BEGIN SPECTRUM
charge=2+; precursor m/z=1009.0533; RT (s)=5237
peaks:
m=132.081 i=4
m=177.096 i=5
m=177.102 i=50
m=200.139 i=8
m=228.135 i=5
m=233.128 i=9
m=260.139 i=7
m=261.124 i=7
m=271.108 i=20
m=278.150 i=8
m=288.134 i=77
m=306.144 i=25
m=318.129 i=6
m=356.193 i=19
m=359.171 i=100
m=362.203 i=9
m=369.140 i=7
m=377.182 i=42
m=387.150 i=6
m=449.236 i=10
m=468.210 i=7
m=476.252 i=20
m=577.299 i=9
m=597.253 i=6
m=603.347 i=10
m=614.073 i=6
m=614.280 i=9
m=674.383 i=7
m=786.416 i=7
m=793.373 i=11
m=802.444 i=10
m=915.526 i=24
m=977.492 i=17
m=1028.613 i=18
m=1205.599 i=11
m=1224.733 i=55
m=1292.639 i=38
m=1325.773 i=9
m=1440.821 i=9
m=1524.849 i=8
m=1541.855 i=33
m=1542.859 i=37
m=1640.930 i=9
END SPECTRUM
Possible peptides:
1. [Carbamidomethyl]-FTAVTDTPVLLQAQLNTK, probability 0.75
Identified fragments: y(3) (362.203), y(5) (603.347), y(6) (674.383), y(7) (802.444), y(8) (915.526), y(9) (1028.613), y(11) (1224.733), y(12) (1325.773), y(13) (1440.821), y(14) (1541.855), y(15) (1640.930), b(2) (306.144), b(3) (377.182), b(4) (476.252), b(5) (577.299), b(7) (793.373), b(2)-H2O (288.134), b(3)-H2O (359.171), a(1) (177.102), a(2) (278.150), internal LN-CO (200.139), internal LN (228.135), internal TDT (318.129), internal QLN (356.193), y(14) M+1 (1542.859)

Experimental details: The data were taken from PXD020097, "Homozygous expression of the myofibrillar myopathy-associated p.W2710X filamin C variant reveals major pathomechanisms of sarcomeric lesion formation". The sample derives from Mus musculus. Sample conditions: material: soleus muscle fiber sarcoplasm, laser-microdissected; extract: tryptic digest. Peptides were produced with trypsin as the protease. The instrument in this experiment was Q Exactive.